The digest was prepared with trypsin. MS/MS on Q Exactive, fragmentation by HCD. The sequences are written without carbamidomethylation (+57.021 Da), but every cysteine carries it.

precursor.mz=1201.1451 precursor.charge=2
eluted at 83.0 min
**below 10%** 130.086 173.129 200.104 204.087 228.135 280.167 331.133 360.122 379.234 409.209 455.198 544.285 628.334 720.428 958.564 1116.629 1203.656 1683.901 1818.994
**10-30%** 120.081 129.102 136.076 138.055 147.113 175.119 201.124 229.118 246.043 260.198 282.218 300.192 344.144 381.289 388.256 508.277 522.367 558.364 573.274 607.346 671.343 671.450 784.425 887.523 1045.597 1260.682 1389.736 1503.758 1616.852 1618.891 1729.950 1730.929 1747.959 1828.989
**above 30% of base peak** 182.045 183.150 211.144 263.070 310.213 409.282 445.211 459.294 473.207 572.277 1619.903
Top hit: GLGEISAASEFKTQPVREPSAPK isolated at M+2
Estimated probability: 40%
Next best: DSLDKLLQNNYGLASFKSFLK (confidence 10%); another sequence or form (confidence 50%)
More than one sequence is compatible with the scan.
Measured neutral mass: 2400.276 Da (M+2 peak)
Identified fragments (top candidate): 120.081 = imm(F), 129.102 = y1-H2O, 130.086 = y1-NH3, 147.113 = y1, 228.135 = b3, 628.334 = b7, 784.425 = y7, 1683.901 = y15-NH3